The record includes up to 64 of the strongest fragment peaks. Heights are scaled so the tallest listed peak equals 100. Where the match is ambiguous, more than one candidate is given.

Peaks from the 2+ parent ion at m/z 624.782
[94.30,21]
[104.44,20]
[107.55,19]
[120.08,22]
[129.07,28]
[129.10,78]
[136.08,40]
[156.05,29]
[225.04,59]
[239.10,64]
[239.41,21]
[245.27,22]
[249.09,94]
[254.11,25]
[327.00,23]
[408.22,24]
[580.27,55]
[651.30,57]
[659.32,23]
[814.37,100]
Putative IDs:
#1 M(+15.99)TSVYAGDFNK (99%)
Calculated mass: 1247.5492 Da | Share of listed intensity explained: 60% | Bonds covered: 5 of 10 | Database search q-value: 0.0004 | Measured neutral mass: 1247.549 Da
Identified fragments:
408.22 → y(3)
580.27 → y(5)
651.30 → y(6)
814.37 → y(7)
249.09 → b(2)
129.10 → y(1)-H2O
129.07 → internal AG
120.08 → immonium F
136.08 → immonium Y

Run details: Organism of origin: Flavobacterium johnsoniae. For digestion, trypsin was used. Mass spectrometer used: Q Exactive Plus. Note that fragments of known charge are reported as if singly charged.